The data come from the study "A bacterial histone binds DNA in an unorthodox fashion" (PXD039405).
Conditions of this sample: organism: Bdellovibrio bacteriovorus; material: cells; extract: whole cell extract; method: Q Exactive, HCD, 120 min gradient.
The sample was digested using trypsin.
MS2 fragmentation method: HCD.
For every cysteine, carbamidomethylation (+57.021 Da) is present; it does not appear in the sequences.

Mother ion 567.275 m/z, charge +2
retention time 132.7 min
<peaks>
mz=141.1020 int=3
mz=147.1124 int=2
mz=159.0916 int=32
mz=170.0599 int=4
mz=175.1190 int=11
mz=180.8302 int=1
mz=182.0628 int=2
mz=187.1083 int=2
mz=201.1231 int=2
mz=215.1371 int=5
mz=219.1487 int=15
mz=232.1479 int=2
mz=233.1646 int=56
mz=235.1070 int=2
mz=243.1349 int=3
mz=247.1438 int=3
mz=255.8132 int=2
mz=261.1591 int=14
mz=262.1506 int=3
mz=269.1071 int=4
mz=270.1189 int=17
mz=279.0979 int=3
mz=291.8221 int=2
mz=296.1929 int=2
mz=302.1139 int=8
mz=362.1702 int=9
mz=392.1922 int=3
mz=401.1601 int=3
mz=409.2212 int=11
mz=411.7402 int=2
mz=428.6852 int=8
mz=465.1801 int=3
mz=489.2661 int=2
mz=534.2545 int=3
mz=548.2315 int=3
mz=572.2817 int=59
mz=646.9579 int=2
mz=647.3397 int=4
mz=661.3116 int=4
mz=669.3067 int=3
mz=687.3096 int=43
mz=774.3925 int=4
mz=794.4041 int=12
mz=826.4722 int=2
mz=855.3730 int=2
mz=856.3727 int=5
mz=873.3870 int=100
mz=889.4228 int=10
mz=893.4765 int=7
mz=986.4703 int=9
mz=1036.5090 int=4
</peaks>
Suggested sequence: FIWDYFSR 0.50 / FLWDYFSR 0.50
Precursor neutral mass: 1132.535 Da
Annotation (best match): Imm-W 159.0916, y1 175.1190, a2 233.1646, int. FS 235.1070, b2 261.1591, y2 262.1506, int. DY 279.0979, int. WD 302.1139, y3-NH3 392.1922, y3 409.2212, y6-NH3²⁺ 428.6852, y4 572.2817, y5 687.3096, y6-H2O 855.3730, y6 873.3870, y7 986.4703